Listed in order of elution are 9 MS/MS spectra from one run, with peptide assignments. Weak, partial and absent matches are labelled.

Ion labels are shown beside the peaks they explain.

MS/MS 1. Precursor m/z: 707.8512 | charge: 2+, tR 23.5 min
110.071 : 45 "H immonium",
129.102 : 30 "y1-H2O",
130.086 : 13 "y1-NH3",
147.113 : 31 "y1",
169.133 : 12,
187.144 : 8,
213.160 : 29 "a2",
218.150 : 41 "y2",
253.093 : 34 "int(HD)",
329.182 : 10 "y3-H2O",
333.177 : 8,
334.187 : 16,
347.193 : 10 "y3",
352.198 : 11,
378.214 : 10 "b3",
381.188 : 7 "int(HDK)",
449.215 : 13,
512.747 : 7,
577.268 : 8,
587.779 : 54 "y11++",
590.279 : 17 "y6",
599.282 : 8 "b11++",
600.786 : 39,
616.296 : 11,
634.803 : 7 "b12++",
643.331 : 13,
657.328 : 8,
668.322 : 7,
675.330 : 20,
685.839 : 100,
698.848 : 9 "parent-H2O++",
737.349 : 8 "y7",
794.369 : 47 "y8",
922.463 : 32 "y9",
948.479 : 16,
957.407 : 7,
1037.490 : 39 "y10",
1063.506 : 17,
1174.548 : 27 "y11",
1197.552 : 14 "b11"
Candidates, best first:
1. [Delta:H(2)C(2)]-TLHDKGFGGEEAK (0.70)

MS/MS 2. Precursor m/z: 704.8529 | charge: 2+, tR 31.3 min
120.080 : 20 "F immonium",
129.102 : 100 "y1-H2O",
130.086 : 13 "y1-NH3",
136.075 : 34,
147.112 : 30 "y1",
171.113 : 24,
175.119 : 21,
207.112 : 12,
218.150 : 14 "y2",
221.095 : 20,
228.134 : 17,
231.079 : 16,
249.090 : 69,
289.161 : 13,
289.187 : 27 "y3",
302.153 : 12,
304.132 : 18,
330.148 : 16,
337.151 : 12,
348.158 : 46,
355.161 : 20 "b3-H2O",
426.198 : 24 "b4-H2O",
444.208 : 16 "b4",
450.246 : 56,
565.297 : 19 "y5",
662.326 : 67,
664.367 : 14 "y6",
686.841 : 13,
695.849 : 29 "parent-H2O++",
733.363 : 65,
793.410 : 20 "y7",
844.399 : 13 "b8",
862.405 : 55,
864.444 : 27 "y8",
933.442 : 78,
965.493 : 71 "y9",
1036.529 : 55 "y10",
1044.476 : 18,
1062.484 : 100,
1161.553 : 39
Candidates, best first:
1. [Acetyl]-SDKATAEVFEAAK (0.75)

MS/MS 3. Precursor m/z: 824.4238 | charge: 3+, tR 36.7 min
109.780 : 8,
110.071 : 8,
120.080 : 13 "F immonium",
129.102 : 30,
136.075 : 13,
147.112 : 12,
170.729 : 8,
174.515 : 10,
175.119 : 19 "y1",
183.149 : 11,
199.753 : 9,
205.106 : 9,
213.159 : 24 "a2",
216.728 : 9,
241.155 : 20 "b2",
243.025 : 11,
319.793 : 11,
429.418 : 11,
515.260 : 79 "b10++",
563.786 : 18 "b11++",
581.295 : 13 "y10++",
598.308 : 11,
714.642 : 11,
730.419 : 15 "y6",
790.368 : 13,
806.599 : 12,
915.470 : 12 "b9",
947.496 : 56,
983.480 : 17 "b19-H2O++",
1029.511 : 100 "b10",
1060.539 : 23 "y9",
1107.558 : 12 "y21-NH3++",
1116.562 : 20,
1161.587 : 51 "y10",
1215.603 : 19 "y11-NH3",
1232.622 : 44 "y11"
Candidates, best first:
1. [Delta:H(2)C(2)]-LTAGGRGEFNPLATNDTELGKQR (0.35)

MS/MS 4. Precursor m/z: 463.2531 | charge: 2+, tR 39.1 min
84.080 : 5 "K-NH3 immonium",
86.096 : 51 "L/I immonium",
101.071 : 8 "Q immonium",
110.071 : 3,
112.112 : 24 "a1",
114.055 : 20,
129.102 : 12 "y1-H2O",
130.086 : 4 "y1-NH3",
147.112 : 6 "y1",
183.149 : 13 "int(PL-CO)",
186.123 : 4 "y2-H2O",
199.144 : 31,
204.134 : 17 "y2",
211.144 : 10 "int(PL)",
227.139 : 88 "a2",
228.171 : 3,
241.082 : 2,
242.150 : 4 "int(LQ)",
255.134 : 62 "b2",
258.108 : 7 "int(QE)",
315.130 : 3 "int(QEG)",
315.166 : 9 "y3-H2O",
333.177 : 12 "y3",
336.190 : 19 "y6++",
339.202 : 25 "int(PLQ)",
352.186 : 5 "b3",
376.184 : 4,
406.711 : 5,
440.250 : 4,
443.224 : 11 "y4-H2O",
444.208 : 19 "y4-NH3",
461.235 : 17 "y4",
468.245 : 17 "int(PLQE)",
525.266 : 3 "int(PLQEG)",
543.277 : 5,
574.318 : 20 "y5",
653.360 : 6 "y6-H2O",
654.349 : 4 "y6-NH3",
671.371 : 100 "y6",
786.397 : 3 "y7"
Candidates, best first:
1. [Delta:H(2)C(2)]-IDPLQEGK (0.85)
Share of listed intensity explained: 89%

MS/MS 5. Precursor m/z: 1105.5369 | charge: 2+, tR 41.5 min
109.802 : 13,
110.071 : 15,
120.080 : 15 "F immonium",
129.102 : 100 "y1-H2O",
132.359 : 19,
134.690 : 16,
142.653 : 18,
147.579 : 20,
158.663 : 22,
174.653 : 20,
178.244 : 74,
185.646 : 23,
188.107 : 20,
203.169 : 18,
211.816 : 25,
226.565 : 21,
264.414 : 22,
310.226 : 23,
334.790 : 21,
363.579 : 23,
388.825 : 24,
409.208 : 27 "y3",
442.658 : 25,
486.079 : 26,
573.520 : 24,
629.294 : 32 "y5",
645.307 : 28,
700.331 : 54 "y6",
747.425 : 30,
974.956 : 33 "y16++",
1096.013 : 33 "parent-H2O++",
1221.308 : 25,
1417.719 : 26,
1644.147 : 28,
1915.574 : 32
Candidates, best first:
1. IFKYDEDKDELIAGYFDK picked at isotope +1 (0.30)
2. LFKYDEDKDELIAGYFDK picked at isotope +1 (0.30)
These differ only by I and L, which have the same mass.

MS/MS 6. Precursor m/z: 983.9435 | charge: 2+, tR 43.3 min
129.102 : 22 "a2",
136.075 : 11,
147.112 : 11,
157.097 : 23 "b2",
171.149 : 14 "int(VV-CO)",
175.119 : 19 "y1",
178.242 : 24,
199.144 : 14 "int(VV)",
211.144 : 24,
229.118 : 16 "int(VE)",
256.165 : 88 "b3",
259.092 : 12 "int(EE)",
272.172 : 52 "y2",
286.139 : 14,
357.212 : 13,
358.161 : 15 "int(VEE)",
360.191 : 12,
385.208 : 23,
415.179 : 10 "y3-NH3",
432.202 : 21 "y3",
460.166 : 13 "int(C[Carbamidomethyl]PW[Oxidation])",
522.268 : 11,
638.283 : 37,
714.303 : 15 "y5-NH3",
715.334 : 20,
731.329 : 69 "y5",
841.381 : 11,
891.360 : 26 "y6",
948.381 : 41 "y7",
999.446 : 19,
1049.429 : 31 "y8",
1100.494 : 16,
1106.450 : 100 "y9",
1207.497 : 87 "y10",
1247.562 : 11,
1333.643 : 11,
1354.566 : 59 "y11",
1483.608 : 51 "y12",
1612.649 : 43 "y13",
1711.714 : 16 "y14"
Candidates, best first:
1. GVVVEEFTGTGC[Carbamidomethyl]PW[Oxidation]C[Carbamidomethyl]PR (0.65)
2. GVVVEEFTGTGC[Carbamidomethyl]P[Oxidation]WC[Carbamidomethyl]PR (0.05)
The peaks do not settle the modification site.

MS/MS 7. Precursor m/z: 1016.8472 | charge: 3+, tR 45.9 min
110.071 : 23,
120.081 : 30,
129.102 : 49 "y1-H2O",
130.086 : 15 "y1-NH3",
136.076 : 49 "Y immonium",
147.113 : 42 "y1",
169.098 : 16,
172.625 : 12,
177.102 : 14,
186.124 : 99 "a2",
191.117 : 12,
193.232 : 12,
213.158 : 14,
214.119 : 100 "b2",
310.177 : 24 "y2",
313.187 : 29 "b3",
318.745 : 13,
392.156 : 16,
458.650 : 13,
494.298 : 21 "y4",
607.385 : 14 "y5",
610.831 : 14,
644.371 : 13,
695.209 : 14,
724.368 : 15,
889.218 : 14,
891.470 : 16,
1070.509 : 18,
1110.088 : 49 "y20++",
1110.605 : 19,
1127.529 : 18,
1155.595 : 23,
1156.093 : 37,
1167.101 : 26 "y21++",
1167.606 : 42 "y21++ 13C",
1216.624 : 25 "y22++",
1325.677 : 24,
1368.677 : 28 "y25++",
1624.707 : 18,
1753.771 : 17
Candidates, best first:
1. NVVSC[Carbamidomethyl]GVNGVTTELNRPIN[Deamidated]EDATIALYK (0.35)
2. NVVSC[Carbamidomethyl]GVNGVTTELN[Deamidated]RPINEDATIALYK (0.35)
3. NVVSC[Carbamidomethyl]GVN[Deamidated]GVTTELNRPINEDATIALYK (0.15)
The peaks do not settle the modification site.

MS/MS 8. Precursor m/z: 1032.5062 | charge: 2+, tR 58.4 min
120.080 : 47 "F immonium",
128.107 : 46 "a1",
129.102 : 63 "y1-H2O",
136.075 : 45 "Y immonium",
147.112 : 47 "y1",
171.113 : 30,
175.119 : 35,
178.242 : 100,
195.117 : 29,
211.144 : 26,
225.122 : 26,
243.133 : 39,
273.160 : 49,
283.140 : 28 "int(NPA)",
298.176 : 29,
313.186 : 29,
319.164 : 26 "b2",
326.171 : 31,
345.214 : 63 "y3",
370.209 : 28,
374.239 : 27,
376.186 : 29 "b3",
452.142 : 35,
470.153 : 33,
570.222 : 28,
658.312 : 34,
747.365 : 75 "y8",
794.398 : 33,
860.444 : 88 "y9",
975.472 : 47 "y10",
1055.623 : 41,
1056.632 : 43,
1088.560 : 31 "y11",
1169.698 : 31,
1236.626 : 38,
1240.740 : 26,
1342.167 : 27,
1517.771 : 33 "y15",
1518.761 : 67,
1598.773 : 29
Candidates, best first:
1. [Acetyl]-LYGGNPANFLDIGGSSNPTK (0.40)

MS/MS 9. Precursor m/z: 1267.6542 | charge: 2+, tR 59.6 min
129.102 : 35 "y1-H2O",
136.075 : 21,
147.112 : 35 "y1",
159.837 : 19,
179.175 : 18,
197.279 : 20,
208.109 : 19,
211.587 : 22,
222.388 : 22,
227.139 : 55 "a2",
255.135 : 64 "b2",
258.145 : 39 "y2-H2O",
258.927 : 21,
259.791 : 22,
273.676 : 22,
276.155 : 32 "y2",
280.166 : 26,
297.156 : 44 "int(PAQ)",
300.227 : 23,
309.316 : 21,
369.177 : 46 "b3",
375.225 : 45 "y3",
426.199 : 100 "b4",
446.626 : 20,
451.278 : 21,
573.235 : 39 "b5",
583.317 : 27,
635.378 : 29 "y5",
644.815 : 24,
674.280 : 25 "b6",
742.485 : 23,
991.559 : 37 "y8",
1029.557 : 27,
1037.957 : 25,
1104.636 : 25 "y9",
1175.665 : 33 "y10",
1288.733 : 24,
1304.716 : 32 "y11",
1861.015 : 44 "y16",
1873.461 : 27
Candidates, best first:
1. [Delta:H(2)C(2)]-DLNGM[Oxidation]TPAQFLEALNKNFIVEK (0.90)
Share of listed intensity explained: 60%

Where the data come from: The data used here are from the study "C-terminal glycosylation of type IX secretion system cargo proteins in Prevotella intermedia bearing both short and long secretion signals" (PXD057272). The material is from Prevotella intermedia ATCC 25611 = DSM 20706. Conditions of this sample: strain: ATCC 25611; medium: brain-heart infusion and tryptic soy broth with hemin, vitamin K and cysteine; time: 24 h growth. For digestion, trypsin was used. Acquired on Orbitrap Fusion Lumos.